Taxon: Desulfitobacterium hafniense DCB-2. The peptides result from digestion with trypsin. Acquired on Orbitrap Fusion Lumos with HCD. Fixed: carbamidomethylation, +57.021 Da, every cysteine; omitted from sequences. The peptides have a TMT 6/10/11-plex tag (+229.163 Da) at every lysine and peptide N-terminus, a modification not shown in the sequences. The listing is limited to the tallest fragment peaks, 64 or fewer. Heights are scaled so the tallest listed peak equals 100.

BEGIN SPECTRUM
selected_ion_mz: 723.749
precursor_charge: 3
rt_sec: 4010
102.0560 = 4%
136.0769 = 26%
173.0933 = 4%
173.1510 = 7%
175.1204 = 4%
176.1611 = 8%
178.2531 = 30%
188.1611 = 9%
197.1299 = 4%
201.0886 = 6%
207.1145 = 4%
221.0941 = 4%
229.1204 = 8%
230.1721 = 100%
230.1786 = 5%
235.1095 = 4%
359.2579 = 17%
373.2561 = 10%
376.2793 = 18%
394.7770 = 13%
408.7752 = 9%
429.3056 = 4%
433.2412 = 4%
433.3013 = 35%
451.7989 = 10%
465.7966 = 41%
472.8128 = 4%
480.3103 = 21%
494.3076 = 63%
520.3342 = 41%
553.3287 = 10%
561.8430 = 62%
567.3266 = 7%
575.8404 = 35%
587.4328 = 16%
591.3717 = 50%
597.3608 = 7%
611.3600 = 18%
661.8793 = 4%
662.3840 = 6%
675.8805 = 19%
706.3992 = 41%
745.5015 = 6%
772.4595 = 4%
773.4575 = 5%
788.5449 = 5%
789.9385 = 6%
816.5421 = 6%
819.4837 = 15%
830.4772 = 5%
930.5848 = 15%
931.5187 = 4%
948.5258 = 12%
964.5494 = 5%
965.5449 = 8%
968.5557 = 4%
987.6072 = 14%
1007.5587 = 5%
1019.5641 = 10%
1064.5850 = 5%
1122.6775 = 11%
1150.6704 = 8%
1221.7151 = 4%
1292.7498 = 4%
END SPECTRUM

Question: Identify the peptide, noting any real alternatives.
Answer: KGTANGYAELDASGK (very high, 99%)

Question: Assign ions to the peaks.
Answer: 102.0560: immonium E | 136.0769: immonium Y | 173.0933: int. TA | 201.0886: int. AE | 207.1145: int. YA-CO | 221.0941: int. GY | 229.1204: int. LD | 230.1721: intact tag | 235.1095: int. YA | 373.2561: b(3)^2+ | 376.2793: y(1) | 408.7752: b(4)^2+ | 433.3013: y(2) | 465.7966: b(5)^2+ | 494.3076: b(6)^2+ | 520.3342: y(3) | 567.3266: b(7)-NH3^2+ | 575.8404: b(7)^2+ | 587.4328: b(1) | 591.3717: y(4) | 611.3600: b(8)^2+ | 675.8805: b(9)^2+ | 706.3992: y(5) | 745.5015: b(3) | 788.5449: a(4) | 789.9385: b(11)^2+ | 816.5421: b(4) | 819.4837: y(6) | 930.5848: b(5) | 948.5258: y(7) | 987.6072: b(6) | 1019.5641: y(8) | 1122.6775: a(7) | 1150.6704: b(7) | 1221.7151: b(8)

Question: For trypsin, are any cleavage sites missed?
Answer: Missed sites: 1, after K1.

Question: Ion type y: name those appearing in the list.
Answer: y1, y2, y3, y4, y5, y6, y7 and y8.